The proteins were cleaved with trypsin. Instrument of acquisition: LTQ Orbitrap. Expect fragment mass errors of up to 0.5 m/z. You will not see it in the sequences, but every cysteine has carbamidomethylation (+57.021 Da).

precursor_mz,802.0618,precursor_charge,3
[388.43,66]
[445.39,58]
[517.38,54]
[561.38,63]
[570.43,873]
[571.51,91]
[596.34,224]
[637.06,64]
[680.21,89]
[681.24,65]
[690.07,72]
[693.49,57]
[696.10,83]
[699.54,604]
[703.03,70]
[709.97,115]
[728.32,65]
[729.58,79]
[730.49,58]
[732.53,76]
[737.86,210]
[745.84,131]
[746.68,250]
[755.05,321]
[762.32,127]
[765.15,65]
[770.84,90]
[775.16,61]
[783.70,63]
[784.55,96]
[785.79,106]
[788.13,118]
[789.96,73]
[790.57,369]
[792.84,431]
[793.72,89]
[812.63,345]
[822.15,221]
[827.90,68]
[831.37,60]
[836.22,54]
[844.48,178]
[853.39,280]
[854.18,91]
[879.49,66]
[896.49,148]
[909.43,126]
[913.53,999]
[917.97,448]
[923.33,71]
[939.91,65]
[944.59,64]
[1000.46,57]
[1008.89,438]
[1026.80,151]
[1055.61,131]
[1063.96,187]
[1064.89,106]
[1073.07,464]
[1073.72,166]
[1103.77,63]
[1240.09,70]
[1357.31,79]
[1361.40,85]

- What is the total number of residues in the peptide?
  Its length is 19 residues.

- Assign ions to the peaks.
  y4+ (570.43), y5+ (699.54), y6+ (812.63), y7+ (913.53), y8+ (1026.80), y12++ (755.05), y13++ (822.15), y15++ (944.59), y16++ (1008.89), y17++ (1073.07), b3+ (388.43), b4+ (517.38), b6+ (762.32), b7+ (896.49), b9++ (561.38), b11++ (690.07), b12++ (746.68), b14++ (853.39), b15++ (917.97), b7-NH3+ (879.49), b13-H2O++ (788.13), b14-H2O++ (844.48), y4+ 13C (571.51)

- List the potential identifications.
  - MQQENMK(+6.02)PQEQLTLEPYER(+6.02) | 99%

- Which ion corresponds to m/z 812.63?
  The peak at m/z 812.63 comes from y6+, that is, the last 6 residues (LEPYER), charge 1+.

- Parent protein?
  rRNA 2'-O-methyltransferase fibrillarin (Fbl, P35550), residues 292 to 310.